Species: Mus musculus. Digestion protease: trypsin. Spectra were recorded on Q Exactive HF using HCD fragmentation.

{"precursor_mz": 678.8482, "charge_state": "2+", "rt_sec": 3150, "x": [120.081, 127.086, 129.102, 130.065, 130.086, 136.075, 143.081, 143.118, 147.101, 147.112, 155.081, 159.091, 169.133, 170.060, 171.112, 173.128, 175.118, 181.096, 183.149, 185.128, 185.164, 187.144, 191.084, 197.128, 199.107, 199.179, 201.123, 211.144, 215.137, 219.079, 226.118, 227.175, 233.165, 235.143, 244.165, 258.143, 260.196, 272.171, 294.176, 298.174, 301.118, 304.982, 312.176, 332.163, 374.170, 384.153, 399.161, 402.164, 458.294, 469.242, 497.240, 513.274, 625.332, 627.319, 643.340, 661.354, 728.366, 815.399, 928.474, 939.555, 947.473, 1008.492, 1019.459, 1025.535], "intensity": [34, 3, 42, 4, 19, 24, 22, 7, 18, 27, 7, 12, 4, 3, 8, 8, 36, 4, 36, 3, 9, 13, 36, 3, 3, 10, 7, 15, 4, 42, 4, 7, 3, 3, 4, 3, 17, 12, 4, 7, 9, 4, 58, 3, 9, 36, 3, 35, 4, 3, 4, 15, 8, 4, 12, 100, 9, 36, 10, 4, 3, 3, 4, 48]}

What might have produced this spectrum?
SMLPLSTSLDHR (0.99)

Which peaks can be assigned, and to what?
y1 175.12
y2 312.18
y5 627.32
y6 728.37
y7 815.40
y8 928.47
y9 1025.54
y9(2+) 513.27
b2 219.08
b3 332.16
a2 191.08
internal-PLS 298.17

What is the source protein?
Gem-associated protein 5 (Gemin5, Q8BX17), residues 845 to 856.

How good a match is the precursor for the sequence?
Using the theoretical m/z of 678.8506, one obtains an error of -3.6 ppm.

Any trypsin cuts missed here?
No site was missed.